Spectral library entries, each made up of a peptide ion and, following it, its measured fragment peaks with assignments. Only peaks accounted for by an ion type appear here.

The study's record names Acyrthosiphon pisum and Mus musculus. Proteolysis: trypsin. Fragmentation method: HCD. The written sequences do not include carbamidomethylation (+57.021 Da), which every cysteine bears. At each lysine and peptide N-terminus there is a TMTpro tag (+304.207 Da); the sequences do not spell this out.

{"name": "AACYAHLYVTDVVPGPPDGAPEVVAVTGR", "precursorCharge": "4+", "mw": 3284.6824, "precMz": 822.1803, "peaks": {"110.071": [356, "imm H"], "136.076": [103, "imm Y"], "155.081": [202, "internal PG"], "175.119": [66, "y1"], "227.103": [73, "internal PE"], "310.140": [84, "internal PPD"], "438.199": [88, "internal PPDGA"], "464.214": [80, "internal PGPPD"], "489.743": [576, "b6^2+"], "503.294": [86, "y5"], "546.285": [495, "b7^2+"], "602.362": [96, "y6"], "627.817": [457, "b8^2+"], "677.351": [286, "b9^2+"], "682.862": [598, "y14^2+"], "683.364": [652, "y14^2+ iso1"], "701.431": [105, "y7"], "718.870": [78, "b10-18^2+"], "719.371": [83, "b10-18^2+ iso1"], "759.899": [150, "y16^2+"], "760.401": [184, "y16^2+ iso1"], "770.384": [97, "b4"], "776.383": [110, "b11-18^2+"], "776.884": [127, "b11-18^2+ iso1"], "785.388": [849, "b11^2+"], "785.890": [999, "b11^2+ iso1"], "834.923": [191, "b12^2+"], "835.424": [264, "b12^2+ iso1"], "841.420": [360, "b5"], "927.526": [686, "y9"], "978.479": [95, "b6"], "1055.585": [270, "y11"], "1170.613": [98, "y12"], "1267.665": [379, "y13"], "1518.791": [65, "y16"], "1519.795": [74, "y16 iso1"]}}
Confidence: 99%

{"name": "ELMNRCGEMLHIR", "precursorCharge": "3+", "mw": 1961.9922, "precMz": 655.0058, "peaks": {"110.071": [999, "imm H"], "175.119": [738, "y1"], "288.203": [122, "y2"], "408.235": [126, "y3-17"], "425.262": [129, "y3"], "434.257": [178, "b1"], "547.341": [211, "b2"], "647.814": [118, "b8^2+"], "669.387": [181, "y5"], "678.381": [116, "b3"], "713.334": [199, "b9^2+"], "765.377": [116, "y12^2+"], "765.879": [215, "y12^2+ iso1"], "769.876": [198, "b10^2+"], "770.377": [273, "b10^2+ iso1"], "855.450": [178, "y7"], "1015.481": [244, "y8"], "1268.599": [84, "y10-17"], "1269.601": [97, "y10-17 iso1"]}}
Confidence: 99%